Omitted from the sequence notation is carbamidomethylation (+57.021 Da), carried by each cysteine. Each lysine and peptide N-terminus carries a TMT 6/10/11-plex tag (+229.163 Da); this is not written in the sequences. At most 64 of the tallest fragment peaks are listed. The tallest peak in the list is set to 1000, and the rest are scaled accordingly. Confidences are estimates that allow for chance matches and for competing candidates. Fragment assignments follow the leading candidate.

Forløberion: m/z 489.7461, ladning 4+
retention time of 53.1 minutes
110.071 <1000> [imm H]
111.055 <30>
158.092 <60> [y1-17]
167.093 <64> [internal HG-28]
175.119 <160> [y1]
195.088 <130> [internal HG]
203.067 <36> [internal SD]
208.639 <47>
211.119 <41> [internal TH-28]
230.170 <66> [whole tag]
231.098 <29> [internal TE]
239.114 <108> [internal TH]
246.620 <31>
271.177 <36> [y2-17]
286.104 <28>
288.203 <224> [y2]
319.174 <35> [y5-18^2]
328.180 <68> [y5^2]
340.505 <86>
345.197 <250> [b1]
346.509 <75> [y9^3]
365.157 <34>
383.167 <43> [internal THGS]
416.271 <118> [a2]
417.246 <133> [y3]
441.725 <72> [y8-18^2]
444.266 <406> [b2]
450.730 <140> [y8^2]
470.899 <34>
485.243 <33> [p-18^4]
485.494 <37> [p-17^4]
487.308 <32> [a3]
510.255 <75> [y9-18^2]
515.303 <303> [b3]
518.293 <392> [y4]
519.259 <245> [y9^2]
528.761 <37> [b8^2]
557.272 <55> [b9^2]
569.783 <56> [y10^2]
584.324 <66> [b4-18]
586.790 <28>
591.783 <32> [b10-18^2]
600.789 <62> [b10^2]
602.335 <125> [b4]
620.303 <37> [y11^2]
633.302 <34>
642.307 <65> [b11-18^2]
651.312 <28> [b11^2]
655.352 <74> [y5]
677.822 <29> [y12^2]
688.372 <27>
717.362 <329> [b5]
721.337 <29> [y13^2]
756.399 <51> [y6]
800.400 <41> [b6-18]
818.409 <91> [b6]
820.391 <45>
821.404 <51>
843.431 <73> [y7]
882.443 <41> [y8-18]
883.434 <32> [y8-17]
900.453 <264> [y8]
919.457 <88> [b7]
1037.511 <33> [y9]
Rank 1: DVASDTTHGSTHTELR
P(correct): 99%
Modified residues: only the fixed ones
Elemental formula: C77[13C]4H131N24[15N]O31
Precursor mass error: +0.3 ppm
Explained intensity: 93%
Cleavages seen: 15 of 15
Measured neutral mass: 1954.955 Da

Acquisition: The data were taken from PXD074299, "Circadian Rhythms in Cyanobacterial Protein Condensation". The sample comes from Synechococcus elongatus PCC 7942 = FACHB-805. The peptides come from proteins digested with trypsin. Note that the data were acquired on Orbitrap Fusion Lumos with HCD fragmentation.